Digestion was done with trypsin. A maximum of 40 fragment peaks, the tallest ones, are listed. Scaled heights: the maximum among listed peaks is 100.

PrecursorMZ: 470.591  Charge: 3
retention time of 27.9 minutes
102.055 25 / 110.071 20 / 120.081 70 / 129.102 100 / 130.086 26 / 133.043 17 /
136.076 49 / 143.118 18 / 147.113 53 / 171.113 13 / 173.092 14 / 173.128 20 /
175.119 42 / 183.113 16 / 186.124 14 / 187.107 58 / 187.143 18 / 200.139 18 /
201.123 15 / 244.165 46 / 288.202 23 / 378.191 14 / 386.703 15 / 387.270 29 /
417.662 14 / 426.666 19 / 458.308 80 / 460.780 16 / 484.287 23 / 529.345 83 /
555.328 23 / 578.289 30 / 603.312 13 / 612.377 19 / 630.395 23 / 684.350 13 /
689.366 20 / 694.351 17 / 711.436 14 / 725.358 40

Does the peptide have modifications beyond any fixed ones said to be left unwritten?
Yes, specifically carbamidomethylation on C6.

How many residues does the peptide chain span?
Peptide length = 12 residues.

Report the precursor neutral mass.
Result 1408.751 Da; calc: (m/z − 1.00728) × 3.

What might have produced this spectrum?
KLYTNC[Carbamidomethyl]TAAVLR
P(correct): 0.99

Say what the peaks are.
  529.345 y5+
  458.308 y4+
  136.076 immonium Y
  175.119 y1+
  387.270 y3+
  630.395 y6+
  288.202 y2+
  612.377 y6-H2O+
  133.043 immonium C(cam)
  603.312 b5-NH3+

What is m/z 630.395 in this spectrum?
That's y6+ at m/z 630.395, in other words the last 6 residues (TAAVLR), charge 1+.